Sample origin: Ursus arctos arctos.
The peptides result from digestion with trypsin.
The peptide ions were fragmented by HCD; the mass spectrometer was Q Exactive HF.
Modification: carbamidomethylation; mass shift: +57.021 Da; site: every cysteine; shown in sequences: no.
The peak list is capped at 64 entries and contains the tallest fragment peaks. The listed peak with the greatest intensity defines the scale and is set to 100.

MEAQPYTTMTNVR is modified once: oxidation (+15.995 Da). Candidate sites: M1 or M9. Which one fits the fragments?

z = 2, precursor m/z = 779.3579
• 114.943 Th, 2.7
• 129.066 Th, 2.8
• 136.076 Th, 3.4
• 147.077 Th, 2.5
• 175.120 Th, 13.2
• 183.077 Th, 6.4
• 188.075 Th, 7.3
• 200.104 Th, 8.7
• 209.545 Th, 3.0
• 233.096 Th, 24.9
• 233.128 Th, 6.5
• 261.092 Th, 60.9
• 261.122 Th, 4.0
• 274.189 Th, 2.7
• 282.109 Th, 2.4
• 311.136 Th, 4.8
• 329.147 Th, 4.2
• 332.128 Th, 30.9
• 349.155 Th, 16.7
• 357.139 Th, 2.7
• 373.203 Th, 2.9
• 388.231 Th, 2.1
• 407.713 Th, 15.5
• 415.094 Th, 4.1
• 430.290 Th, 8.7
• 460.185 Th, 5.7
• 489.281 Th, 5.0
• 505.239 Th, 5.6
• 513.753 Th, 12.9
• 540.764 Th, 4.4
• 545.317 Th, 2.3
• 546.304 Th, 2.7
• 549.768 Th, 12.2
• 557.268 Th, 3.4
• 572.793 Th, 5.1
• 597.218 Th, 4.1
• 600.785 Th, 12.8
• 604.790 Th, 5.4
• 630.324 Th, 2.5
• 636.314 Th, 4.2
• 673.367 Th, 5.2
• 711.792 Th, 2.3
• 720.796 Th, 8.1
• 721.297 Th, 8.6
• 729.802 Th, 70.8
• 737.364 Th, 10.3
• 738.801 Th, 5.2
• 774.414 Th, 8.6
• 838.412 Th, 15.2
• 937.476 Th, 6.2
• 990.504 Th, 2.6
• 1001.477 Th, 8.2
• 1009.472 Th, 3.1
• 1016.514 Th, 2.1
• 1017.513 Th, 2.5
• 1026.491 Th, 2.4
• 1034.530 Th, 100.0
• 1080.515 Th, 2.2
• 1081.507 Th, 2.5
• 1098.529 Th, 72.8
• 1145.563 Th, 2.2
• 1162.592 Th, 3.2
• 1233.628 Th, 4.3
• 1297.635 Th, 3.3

M9 carries the modification: MEAQPYTTM(+15.99)TNVR. A modification at M9 accounts for b2 at 261.092, b3 at 332.128 and y9 at 1098.529, whereas one at M1 does not.

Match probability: 99%
What each peak is: 1034.530: y9-CH4SO | 1098.529: y9 | 261.092: b2 | 332.128: b3 | 233.096: a2 | 838.412: y7 | 175.120: y1 | 549.768: y9(2+) | 737.364: y6 | 200.104: internal AQ | 774.414: y7-CH4SO | 1001.477: y8 | 233.128: internal PY-CO | 937.476: y8-CH4SO | 460.185: b4 | 604.790: y10-H2O(2+) | 673.367: y6-CH4SO | 489.281: y4 | 311.136: internal EAQ-H2O | 540.764: y9-H2O(2+) | 1233.628: y11-CH4SO | 636.314: y5 | 329.147: internal EAQ | 261.122: internal PY | 136.076: imm. Y | 1297.635: y11 | 1162.592: y10-CH4SO | 274.189: y2 | 1081.507: y9-NH3 | 1080.515: y9-H2O | 388.231: y3